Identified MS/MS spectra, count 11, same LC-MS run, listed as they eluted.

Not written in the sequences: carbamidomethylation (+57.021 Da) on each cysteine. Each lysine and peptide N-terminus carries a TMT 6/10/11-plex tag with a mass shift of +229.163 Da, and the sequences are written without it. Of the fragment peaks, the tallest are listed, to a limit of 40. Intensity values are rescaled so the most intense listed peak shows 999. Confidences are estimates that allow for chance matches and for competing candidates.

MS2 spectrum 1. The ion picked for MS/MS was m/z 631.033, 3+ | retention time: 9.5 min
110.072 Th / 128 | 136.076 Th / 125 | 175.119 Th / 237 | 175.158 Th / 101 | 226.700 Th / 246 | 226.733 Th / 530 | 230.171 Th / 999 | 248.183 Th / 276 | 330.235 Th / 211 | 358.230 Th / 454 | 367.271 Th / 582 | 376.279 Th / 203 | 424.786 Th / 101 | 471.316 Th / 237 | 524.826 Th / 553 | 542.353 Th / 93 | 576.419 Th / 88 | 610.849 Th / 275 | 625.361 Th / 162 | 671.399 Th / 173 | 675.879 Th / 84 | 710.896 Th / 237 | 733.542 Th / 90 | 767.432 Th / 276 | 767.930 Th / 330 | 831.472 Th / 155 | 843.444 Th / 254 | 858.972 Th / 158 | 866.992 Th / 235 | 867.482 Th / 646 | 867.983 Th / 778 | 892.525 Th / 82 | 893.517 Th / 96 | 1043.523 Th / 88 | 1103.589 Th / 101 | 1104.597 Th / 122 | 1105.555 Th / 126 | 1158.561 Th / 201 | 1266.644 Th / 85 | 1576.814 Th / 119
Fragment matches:
| m/z | ion |
|---|---|
| 376.279 | y1 +K |
| 733.542 | y2 +K |
| 367.271 | y2^2+ |
| 424.786 | y3^2+ +D |
| 524.826 | y5^2+ +AE |
| 610.849 | y7^2+ +GD |
| 710.896 | y9^2+ +AE |
| 767.432 | y10^2+ +I |
| 358.230 | b1 +Q |
| 471.316 | b2 +I |
| 542.353 | b3 +A |
| 671.399 | b4 +E |
| 843.444 | b6 +GD |
| 1043.523 | b8 +AE |
| 1158.561 | b9 +D |
| 330.235 | a1 |
| 625.361 | precursor-NH3^3+ |
| 230.171 | intact tag |
| 767.930 | y10^2+ 13C |
Rank 1: QIAEGDAEDKK
Posterior probability: 99%
Calculated monoisotopic mass: 1890.0667 Da | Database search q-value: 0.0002 | Neutral mass: 1890.077 Da

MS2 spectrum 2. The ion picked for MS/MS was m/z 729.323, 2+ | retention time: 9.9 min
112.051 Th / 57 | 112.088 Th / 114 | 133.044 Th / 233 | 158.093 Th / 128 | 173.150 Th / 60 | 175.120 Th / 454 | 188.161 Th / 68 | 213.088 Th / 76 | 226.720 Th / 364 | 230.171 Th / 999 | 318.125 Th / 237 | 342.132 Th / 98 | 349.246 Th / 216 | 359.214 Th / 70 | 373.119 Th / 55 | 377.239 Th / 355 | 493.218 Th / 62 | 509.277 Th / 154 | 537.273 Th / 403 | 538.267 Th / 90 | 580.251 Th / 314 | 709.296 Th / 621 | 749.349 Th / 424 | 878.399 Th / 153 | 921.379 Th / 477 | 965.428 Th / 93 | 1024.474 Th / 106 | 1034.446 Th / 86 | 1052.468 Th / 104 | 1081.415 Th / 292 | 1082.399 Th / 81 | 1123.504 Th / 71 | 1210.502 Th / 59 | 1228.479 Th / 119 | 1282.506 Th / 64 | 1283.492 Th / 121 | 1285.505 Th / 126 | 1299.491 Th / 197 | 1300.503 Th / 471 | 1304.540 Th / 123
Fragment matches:
| m/z | ion |
|---|---|
| 175.120 | y1 +R |
| 493.218 | y4 +SAC |
| 580.251 | y5 +S |
| 709.296 | y6 +E |
| 921.379 | y8 +PD |
| 1081.415 | y9 +C |
| 377.239 | b1 +F |
| 537.273 | b2 +C |
| 749.349 | b4 +PD |
| 878.399 | b5 +E |
| 965.428 | b6 +S |
| 1052.468 | b7 +S |
| 1123.504 | b8 +A |
| 158.093 | y1-NH3 |
| 318.125 | y2-NH3 |
| 1034.446 | b7-H2O |
| 349.246 | a1 |
| 509.277 | a2 |
| 1024.474 | a7 |
| 213.088 | PD internal |
| 342.132 | PDE internal |
| 373.119 | CPD internal |
| 112.088 | imm. R-NH3 |
| 133.044 | imm. C(cam) |
| 230.171 | intact tag |
| 538.267 | b2 13C |
Rank 1: FCPDESSACR
Posterior probability: 90%
Calculated monoisotopic mass: 1456.6278 Da | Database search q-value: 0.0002 | Neutral mass: 1456.631 Da

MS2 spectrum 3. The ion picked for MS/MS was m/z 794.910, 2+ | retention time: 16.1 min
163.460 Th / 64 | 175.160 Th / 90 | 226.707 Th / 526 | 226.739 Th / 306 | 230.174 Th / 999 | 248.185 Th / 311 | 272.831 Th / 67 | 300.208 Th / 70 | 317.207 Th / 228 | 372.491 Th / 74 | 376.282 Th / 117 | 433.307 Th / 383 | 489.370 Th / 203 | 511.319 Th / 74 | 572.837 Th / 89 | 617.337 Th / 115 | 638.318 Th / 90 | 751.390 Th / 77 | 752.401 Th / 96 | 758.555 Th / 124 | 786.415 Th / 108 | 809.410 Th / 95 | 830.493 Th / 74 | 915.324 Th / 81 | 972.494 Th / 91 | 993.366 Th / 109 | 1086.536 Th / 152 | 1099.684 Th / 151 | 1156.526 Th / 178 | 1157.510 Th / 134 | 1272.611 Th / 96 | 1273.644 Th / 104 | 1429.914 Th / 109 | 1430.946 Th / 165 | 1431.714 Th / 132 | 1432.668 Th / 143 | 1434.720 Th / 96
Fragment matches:
| m/z | ion |
|---|---|
| 376.282 | y1 +K |
| 433.307 | y2 +G |
| 809.410 | y5 +TCD |
| 972.494 | y6 +Y |
| 1086.536 | y7 +N |
| 1272.611 | y8 +W |
| 317.207 | b1 +S |
| 617.337 | b3 +WN |
| 1156.526 | b7 |
| 786.415 | precursor-NH3^2+ |
| 230.174 | intact tag |
Rank 1: SWNYTCDGK
Posterior probability: 99%
Calculated monoisotopic mass: 1587.7757 Da | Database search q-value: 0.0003 | Neutral mass: 1587.805 Da

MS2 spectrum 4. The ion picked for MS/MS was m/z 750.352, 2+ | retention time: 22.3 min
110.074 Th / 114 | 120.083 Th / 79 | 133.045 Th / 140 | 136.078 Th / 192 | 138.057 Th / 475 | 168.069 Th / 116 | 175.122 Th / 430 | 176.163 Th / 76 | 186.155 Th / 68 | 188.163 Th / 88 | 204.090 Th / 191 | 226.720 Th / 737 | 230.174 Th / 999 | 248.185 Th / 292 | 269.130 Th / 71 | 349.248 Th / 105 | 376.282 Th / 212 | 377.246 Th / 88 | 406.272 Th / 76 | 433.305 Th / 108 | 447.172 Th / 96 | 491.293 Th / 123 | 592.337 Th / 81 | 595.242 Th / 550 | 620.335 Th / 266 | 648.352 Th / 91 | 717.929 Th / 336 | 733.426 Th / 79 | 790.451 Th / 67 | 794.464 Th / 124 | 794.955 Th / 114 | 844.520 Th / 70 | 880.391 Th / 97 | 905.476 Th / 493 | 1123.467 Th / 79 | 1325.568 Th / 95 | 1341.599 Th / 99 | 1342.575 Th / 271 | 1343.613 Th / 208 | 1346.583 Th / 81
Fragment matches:
| m/z | ion |
|---|---|
| 175.122 | y1 +R |
| 595.242 | y4 +MCE |
| 880.391 | y7 +LGD |
| 1123.467 | y9 +NE |
| 377.246 | b1 +F |
| 491.293 | b2 +N |
| 620.335 | b3 +E |
| 733.426 | b4 +L |
| 790.451 | b5 +G |
| 905.476 | b6 +D |
| 1325.568 | b9 +MCE |
| 447.172 | y3-NH3 |
| 349.248 | a1 |
| 592.337 | a3 |
| 120.083 | imm. F |
| 133.045 | imm. C(cam) |
| 230.174 | intact tag |
Rank 1: FNELGDMCER
Posterior probability: 99%
Calculated monoisotopic mass: 1498.6747 Da | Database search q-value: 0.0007 | Neutral mass: 1498.689 Da

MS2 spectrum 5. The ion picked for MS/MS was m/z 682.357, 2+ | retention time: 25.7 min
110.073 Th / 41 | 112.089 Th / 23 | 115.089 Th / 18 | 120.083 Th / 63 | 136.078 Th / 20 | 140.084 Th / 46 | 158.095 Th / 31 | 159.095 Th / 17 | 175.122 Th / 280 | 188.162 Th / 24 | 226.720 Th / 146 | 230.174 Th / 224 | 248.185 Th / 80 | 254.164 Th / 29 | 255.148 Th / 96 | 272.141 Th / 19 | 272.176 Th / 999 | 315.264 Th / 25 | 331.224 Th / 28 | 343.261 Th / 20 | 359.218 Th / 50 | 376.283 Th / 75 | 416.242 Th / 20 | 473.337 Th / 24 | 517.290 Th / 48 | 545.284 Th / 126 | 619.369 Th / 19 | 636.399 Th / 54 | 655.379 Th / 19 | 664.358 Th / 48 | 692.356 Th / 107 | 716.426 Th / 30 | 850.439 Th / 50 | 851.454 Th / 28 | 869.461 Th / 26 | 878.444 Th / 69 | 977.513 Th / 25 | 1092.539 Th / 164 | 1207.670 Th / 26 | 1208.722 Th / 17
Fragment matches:
| m/z | ion |
|---|---|
| 175.122 | y1 +R |
| 272.176 | y2 +P |
| 359.218 | b1 +E |
| 416.242 | b2 +G |
| 545.284 | b3 +E |
| 692.356 | b4 +F |
| 878.444 | b5 +W |
| 977.513 | b6 +V |
| 1092.539 | b7 +D |
| 158.095 | y1-NH3 |
| 254.164 | y2-H2O |
| 255.148 | y2-NH3 |
| 331.224 | a1 |
| 517.290 | a3 |
| 664.358 | a4 |
| 850.439 | a5 |
| 112.089 | imm. R-NH3 |
| 120.083 | imm. F |
| 159.095 | imm. W |
| 230.174 | intact tag |
| 851.454 | a5 13C |
Rank 1: EGEFWVDPR
Posterior probability: 99%
Calculated monoisotopic mass: 1362.6771 Da | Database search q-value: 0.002 | Source protein: Probable protein phosphatase 2C 9 (At1g22280, Q9LME4) | Taxon: Arabidopsis thaliana | Neutral mass: 1362.699 Da

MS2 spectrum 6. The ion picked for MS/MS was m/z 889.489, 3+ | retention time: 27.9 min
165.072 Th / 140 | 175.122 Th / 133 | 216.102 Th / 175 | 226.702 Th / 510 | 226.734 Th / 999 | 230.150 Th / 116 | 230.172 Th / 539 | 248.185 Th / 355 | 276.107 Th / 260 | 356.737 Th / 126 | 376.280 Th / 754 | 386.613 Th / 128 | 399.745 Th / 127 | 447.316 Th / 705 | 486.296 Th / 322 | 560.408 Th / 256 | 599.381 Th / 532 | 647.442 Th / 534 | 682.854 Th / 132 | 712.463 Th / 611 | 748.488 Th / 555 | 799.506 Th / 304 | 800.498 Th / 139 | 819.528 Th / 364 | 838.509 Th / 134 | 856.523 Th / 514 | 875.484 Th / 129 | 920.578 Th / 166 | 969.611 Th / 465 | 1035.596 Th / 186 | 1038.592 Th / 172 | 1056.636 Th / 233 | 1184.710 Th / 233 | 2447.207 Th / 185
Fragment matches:
| m/z | ion |
|---|---|
| 376.280 | y1 +K |
| 447.316 | y2 +A |
| 560.408 | y3 +L |
| 647.442 | y4 +S |
| 748.488 | y5 +T |
| 819.528 | y6 +A |
| 920.578 | y7 +T |
| 1035.596 | y8 +D |
| 486.296 | b2 +QQ |
| 599.381 | b3 +L |
| 712.463 | b4 +I |
| 799.506 | b5 +S |
| 856.523 | b6 +G |
| 969.611 | b7 +I |
| 1056.636 | b8 +S |
| 1184.710 | b9 +Q |
| 838.509 | b6-H2O |
| 216.102 | SQ internal |
| 276.107 | QM[Oxidation] internal |
| 230.172 | intact tag |
| 800.498 | b5 13C |
Rank 1: QQLISGISQM[Oxidation]QGDDTATSLAK
Posterior probability: 99%
Calculated monoisotopic mass: 2665.3998 Da | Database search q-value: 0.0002 | Neutral mass: 2665.445 Da

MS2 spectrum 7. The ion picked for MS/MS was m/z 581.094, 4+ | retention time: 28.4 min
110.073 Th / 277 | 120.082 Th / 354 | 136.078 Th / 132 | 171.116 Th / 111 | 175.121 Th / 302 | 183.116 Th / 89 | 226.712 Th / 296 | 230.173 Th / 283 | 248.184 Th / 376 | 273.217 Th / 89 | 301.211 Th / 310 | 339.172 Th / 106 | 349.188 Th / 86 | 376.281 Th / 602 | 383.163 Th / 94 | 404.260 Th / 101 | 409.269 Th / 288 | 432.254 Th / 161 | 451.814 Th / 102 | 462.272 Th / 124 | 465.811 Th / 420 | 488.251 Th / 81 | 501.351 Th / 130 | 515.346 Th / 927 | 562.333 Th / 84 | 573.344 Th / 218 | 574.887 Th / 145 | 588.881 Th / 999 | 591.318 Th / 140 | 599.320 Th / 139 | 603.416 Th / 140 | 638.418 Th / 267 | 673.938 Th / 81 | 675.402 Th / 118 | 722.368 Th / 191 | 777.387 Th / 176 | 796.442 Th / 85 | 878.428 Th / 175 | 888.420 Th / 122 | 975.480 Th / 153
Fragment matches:
| m/z | ion |
|---|---|
| 175.121 | y1 +R |
| 349.188 | y3 +SS |
| 462.272 | y4 +I |
| 591.318 | y5 +E |
| 777.387 | y7 +GE |
| 878.428 | y8 +T |
| 975.480 | y9 +P |
| 488.251 | y9^2+ |
| 409.269 | b3^2+ +KTE |
| 465.811 | b4^2+ +I |
| 515.346 | b5^2+ +V |
| 588.881 | b6^2+ +F |
| 638.418 | b7^2+ +V |
| 673.938 | b8^2+ +A |
| 171.116 | VA internal |
| 120.082 | imm. F |
| 230.173 | intact tag |
Rank 1: KTEIVFVAPTGEEISSR
Posterior probability: 99%
Calculated monoisotopic mass: 2320.3044 Da | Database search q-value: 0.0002 | Neutral mass: 2320.347 Da

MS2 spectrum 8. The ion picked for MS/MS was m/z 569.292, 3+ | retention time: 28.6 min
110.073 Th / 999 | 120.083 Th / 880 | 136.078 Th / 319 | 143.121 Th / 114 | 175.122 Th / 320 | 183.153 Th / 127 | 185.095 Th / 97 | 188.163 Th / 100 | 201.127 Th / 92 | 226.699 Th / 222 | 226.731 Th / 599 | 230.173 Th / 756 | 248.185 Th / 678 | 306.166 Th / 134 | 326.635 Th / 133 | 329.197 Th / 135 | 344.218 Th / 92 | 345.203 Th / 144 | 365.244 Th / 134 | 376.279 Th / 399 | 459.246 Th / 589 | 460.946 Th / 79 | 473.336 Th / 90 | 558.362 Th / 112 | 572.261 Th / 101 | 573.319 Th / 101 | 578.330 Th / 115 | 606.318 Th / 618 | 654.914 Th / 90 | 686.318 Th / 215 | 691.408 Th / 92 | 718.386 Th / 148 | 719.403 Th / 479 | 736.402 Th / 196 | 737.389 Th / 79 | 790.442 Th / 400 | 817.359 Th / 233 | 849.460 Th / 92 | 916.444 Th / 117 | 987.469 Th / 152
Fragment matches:
| m/z | ion |
|---|---|
| 175.122 | y1 +R |
| 306.166 | y2 +M |
| 572.261 | y4 +HE |
| 686.318 | y5 +N |
| 817.359 | y6 +M |
| 916.444 | y7 +V |
| 987.469 | y8 +A |
| 344.218 | b1 +N |
| 459.246 | b2 +D |
| 606.318 | b3 +F |
| 719.403 | b4 +L |
| 790.442 | b5 +A |
| 578.330 | a3 |
| 691.408 | a4 |
| 110.073 | imm. H |
| 120.083 | imm. F |
| 230.173 | intact tag |
Rank 1: NDFLAVMNHEMR
Posterior probability: 99%
Calculated monoisotopic mass: 1704.8279 Da | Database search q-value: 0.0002 | Neutral mass: 1704.854 Da

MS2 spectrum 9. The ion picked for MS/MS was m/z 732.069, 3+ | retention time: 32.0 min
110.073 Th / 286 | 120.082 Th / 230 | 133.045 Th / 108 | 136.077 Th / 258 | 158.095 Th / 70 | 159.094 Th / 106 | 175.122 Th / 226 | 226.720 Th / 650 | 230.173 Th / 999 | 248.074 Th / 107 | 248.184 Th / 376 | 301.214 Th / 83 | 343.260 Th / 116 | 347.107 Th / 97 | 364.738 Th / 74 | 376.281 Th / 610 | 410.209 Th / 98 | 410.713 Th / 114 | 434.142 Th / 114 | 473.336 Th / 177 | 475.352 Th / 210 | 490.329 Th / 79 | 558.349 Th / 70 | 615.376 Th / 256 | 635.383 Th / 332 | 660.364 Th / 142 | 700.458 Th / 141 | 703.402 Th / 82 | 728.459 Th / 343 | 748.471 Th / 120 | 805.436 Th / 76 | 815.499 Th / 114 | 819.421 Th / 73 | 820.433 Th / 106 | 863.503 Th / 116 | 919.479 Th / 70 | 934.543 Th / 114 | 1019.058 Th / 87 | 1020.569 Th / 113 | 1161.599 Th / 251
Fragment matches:
| m/z | ion |
|---|---|
| 376.281 | y1 +K |
| 475.352 | y2 +V |
| 635.383 | y3 +C |
| 748.471 | y4 +I |
| 863.503 | y5 +D |
| 934.543 | y6 +A |
| 343.260 | b1 +I |
| 558.349 | b3 +SQ |
| 615.376 | b4 +G |
| 728.459 | b5 +I |
| 815.499 | b6 +S |
| 1161.599 | b9 +CAD |
| 700.458 | a5 |
| 347.107 | CAD internal |
| 434.142 | SCAD internal |
| 133.045 | imm. C(cam) |
| 230.173 | intact tag |
Rank 1: ISQGISCADVADICVK
Posterior probability: 99%
Calculated monoisotopic mass: 2193.1539 Da | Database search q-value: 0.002 | Neutral mass: 2193.185 Da

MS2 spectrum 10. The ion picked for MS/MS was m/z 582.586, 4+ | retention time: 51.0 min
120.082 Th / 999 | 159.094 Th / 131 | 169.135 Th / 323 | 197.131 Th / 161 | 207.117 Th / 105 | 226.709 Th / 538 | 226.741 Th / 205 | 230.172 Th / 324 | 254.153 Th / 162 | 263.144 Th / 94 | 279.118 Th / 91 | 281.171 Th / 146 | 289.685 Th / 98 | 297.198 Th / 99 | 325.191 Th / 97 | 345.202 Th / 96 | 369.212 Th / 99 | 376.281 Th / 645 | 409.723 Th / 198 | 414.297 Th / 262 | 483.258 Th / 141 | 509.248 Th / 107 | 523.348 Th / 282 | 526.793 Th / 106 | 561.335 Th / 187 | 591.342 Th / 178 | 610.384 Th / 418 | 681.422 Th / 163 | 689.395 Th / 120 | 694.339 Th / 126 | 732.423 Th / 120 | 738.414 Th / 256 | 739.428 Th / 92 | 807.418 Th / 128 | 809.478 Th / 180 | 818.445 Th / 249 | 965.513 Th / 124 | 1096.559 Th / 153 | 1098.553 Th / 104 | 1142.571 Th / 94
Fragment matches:
| m/z | ion |
|---|---|
| 376.281 | y1 +K |
| 523.348 | y2 +F |
| 610.384 | y3 +S |
| 681.422 | y4 +A |
| 809.478 | y6 +GA |
| 414.297 | b2 +LA |
| 561.335 | b3 +M[Oxidation] |
| 689.395 | b4 +Q |
| 818.445 | b5 +E |
| 965.513 | b6 +F |
| 1096.559 | b7 +M |
| 169.135 | PV-CO internal |
| 197.131 | PV internal |
| 254.153 | PVG internal |
| 279.118 | FM internal |
| 325.191 | PVGA internal |
| 483.258 | PVGAAS internal |
| 120.082 | imm. F |
| 230.172 | intact tag |
Rank 1: LAM[Oxidation]QEFMILPVGAASFK
Posterior probability: 99%
Calculated monoisotopic mass: 2326.2835 Da | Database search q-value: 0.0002 | Neutral mass: 2326.315 Da

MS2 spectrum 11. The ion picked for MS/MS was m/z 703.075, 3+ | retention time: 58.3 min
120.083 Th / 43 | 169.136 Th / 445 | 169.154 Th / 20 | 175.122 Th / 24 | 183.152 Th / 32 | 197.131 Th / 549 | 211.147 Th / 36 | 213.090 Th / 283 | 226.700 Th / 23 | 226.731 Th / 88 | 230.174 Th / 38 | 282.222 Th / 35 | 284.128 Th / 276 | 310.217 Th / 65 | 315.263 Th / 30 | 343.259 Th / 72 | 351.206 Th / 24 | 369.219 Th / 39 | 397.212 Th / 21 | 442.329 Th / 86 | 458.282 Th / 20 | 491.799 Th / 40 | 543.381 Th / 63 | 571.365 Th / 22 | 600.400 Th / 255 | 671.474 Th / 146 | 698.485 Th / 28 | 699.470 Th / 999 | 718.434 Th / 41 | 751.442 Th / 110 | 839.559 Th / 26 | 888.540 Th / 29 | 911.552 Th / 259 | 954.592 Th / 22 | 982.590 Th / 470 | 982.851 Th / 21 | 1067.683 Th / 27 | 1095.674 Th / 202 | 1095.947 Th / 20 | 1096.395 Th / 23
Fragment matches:
| m/z | ion |
|---|---|
| 175.122 | y1 +R |
| 458.282 | y4 +VSP |
| 571.365 | y5 +L |
| 718.434 | y6 +F |
| 888.540 | y8 +GL |
| 343.259 | b1 +L |
| 751.442 | b5 |
| 351.206 | y6-NH3^2+ |
| 315.263 | a1 |
| 120.083 | imm. F |
| 230.174 | intact tag |
Rank 1: LFFGGPLEEGLFLVSPR
Posterior probability: 90%
Calculated monoisotopic mass: 2106.1717 Da | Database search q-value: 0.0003 | Source protein: (thale cress) hypothetical protein (At3g29240, A0A384KBC8) | Taxon: Arabidopsis thaliana | Neutral mass: 2106.203 Da

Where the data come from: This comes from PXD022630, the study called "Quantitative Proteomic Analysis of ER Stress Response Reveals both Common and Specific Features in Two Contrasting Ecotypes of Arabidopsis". The analysed material came from Arabidopsis thaliana. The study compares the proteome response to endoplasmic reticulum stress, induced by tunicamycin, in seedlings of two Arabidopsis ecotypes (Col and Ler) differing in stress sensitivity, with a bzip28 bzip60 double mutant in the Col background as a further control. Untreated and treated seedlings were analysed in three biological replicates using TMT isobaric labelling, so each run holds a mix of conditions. Sample conditions: material: whole seedlings. Protease: trypsin. Instrument: Q Exactive, HCD.